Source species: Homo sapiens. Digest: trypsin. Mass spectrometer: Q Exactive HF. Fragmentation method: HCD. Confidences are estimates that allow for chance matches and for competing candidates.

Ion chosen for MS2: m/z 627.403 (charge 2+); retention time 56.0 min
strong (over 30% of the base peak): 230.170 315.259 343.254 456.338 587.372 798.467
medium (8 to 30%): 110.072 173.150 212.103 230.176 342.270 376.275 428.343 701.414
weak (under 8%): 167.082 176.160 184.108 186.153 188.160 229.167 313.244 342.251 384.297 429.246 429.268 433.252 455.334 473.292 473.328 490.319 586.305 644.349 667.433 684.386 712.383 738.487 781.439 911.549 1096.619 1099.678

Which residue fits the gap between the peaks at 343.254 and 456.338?
The gap amounts to 113.084; the matching residue is leucine or isoleucine (L/I) at residue mass 113.084.

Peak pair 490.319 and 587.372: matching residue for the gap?
Here the gap is 97.053, a match for proline (P) with its residue mass of 97.053.

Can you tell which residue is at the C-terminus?
It is lysine (K).

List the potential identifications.
[TMT6plex]-LIPNPNK[TMT6plex] (99%)

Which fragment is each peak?
230.170 is whole tag | 343.254 is b1 | 587.372 is y3 | 798.467 is y5 | 315.259 is a1 | 456.338 is b2 | 376.275 is y1 | 428.343 is a2 | 701.414 is y4 | 212.103 is int(PN) | 490.319 is y2 | 911.549 is y6 | 684.386 is y4-NH3 | 667.433 is b4 | 781.439 is y5-NH3 | 184.108 is int(PN-CO) | 473.292 is y2-NH3

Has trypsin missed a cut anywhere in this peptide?
No site was missed.

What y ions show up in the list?
y1, y2, y3, y4, y5 and y6.

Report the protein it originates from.
Ribonuclease P protein subunit p38 (RPP38, P78345), residues 264 to 270.

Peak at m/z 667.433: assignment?
The peak at m/z 667.433 belongs to b4, i.e. the first 4 residues (LIPN), charge 1+.